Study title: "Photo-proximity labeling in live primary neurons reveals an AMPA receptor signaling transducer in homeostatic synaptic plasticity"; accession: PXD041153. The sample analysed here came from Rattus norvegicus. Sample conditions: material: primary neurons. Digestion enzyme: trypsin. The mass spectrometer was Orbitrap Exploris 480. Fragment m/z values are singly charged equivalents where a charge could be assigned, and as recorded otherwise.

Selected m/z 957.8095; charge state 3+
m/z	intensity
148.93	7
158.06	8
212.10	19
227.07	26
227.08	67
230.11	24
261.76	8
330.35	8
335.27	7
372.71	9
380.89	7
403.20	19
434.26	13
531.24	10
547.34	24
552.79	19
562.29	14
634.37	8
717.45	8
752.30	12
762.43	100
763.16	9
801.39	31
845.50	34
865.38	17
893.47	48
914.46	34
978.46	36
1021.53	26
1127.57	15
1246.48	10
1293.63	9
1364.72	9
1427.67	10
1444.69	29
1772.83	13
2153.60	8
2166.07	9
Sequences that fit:
1) (tmtpro)-ELSQMQTQISETNVILSM(ox)DNNR (90%)
PTMs: a TMTpro tag on the N-terminus and oxidation on M18; Calculated monoisotopic mass: 2870.4075 Da; Precursor error: -0.3 ppm; Bonds covered: 10 of 21; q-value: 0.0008; Source protein: Keratin, type II cytoskeletal 1 (KRT1, P04264); Protein's organism: Homo sapiens; Measured neutral mass: 2870.407 Da; Order not shown by the fragments: T7-V14, S17-D19, N20-R22
What each peak is:
148.93	7	?
158.06	8	?
212.10	19	?
227.07	26	?
227.08	67	?
230.11	24	?
261.76	8	?
330.35	8	?
335.27	7	?
372.71	9	?
380.89	7	?
403.20	19	y3
434.26	13	b1
531.24	10	?
547.34	24	b2
552.79	19	?
562.29	14	?
634.37	8	b3
717.45	8	?
752.30	12	y6
762.43	100	b4
763.16	9	?
801.39	31	y7-CH4SO
845.50	34	?
865.38	17	y7
893.47	48	b5
914.46	34	y8-CH4SO
978.46	36	y8
1021.53	26	b6
1127.57	15	y10-CH4SO
1246.48	10	?
1293.63	9	?
1364.72	9	?
1427.67	10	?
1444.69	29	y13-CH4SO
1772.83	13	?
2153.60	8	?
2166.07	9	?